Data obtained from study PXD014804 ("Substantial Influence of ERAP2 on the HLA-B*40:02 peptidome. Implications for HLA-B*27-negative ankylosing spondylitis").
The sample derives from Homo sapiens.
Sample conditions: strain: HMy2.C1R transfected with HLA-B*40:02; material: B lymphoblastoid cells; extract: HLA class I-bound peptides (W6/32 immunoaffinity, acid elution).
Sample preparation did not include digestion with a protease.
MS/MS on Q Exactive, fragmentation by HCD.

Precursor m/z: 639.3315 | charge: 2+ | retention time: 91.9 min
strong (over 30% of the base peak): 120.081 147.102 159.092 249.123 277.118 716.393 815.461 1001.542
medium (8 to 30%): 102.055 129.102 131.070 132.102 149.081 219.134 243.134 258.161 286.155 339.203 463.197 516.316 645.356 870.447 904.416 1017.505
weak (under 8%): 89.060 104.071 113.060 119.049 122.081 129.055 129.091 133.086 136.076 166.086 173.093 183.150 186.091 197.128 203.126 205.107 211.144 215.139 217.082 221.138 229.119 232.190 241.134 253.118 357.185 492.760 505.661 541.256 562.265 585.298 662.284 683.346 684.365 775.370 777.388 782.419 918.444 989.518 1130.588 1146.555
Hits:
1. FEWVAERVEL: 99%
Precursor mass error: +2.5 ppm
Bonds covered: 9 of 9
Peak identities: 102.06 -> Imm-E, 120.08 -> Imm-F, 132.10 -> y1, 159.09 -> Imm-W, 229.12 -> internal VE, 243.13 -> y2-H2O, 249.12 -> a2, 258.16 -> internal WV-CO, 277.12 -> b2, 286.16 -> internal WV, 357.19 -> internal AER, 463.20 -> b3, 492.76 -> y8-NH3++, 516.32 -> y4, 562.27 -> b4, 645.36 -> y5, 716.39 -> y6, 815.46 -> y7, 918.44 -> b7, 989.52 -> a8, 1001.54 -> y8, 1017.51 -> b8, 1130.59 -> y9, 1146.56 -> b9